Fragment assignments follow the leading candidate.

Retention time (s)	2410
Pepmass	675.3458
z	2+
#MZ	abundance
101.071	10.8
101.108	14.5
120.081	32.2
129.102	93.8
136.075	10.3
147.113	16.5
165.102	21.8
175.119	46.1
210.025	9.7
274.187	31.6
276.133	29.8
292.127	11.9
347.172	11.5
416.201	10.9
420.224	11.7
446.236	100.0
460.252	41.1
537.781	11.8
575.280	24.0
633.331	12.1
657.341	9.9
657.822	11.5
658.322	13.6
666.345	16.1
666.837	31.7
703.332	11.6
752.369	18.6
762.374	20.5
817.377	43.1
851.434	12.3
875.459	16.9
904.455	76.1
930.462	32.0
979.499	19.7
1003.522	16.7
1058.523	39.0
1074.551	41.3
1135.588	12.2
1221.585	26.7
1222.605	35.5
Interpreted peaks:
| m/z | ion |
|---|---|
| 175.119 | y1 +R |
| 633.331 | y5 |
| 762.374 | y6 +E |
| 875.459 | y7 +L |
| 1003.522 | y8 +Q |
| 1074.551 | y9 +A |
| 537.781 | y9^2 |
| 276.133 | b2 +FQ |
| 347.172 | b3 +A |
| 666.345 | prec-H2O^2 |
| 666.837 | prec-NH3^2 |
| 101.071 | Q immonium |
| 101.108 | K immonium |
| 120.081 | F immonium |
What it could be:
#1 FQAQLESEKNR | 99%
Modified residues: none
Chemical formula: C57H92N18O20
Mass error: +2.6 ppm
Explained intensity: 30%
Bond coverage: 6 of 10
Source protein: TATA element modulatory factor (TMF1, P82094)
Protein positions: 845-855
Taxon: Homo sapiens
Residues whose order the peaks leave open: F1-Q2, S7-N10

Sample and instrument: Species in the dataset: Homo sapiens and Mus musculus. The enzyme used for digestion was trypsin. The experiment used Q Exactive as its mass spectrometer.